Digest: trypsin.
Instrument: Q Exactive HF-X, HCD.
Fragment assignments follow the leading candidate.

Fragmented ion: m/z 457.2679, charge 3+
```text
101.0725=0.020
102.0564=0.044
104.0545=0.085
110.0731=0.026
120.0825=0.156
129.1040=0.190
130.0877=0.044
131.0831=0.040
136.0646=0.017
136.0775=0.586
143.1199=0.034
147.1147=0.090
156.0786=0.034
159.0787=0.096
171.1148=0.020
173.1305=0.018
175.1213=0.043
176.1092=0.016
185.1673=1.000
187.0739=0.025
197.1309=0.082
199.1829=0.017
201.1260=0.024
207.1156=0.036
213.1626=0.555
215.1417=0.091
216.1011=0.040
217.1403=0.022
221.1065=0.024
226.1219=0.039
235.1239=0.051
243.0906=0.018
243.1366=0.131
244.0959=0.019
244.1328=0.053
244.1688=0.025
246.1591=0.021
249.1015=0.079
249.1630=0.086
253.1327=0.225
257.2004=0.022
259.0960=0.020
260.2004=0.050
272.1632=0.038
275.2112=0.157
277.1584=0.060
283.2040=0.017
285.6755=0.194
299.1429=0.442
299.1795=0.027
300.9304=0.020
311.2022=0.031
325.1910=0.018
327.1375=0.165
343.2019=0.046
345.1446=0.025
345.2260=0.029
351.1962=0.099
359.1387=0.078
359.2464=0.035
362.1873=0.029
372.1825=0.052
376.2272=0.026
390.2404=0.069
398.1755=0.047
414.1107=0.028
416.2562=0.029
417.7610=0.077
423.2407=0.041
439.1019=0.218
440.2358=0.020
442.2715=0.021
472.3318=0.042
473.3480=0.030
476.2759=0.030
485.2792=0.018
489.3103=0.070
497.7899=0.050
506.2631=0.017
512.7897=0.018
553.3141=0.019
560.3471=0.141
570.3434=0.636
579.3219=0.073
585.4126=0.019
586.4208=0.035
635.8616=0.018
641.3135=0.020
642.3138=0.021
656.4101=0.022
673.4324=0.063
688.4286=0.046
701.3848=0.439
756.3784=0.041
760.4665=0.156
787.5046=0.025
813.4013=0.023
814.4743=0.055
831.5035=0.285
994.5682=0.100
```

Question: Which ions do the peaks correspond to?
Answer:
y1 +K: 147.1147
y2 +K: 275.2112
y3 +D: 390.2404
y4 +V: 489.3103
y5 +A: 560.3471
y6 +L: 673.4324
y7 +S: 760.4665
y8 +A: 831.5035
y8^2: 416.2562
y9 +Y: 994.5682
y9^2: 497.7899
y10^2 +Y: 579.3219
y11^2 +I: 635.8616
b2 +VI: 213.1626
b3 +Y: 376.2272
y1-18: 129.1040
y1-17: 130.0877
y2-18: 257.2004
y5-17^2: 272.1632
y6-17: 656.4101
y8-17: 814.4743
a2: 185.1673
internal AS-28: 131.0831
internal AV-28: 143.1199
internal AS: 159.0787
internal AV: 171.1148
internal SL-28: 173.1305
internal SL: 201.1260
internal DK: 244.1328
internal IY-28: 249.1630
internal IY: 277.1584
internal YY-28: 299.1429
internal YY: 327.1375
internal VDK: 343.2019
internal YYA: 398.1755
Imm-Y: 136.0775

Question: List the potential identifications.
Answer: VIYYASLAVDKK 99%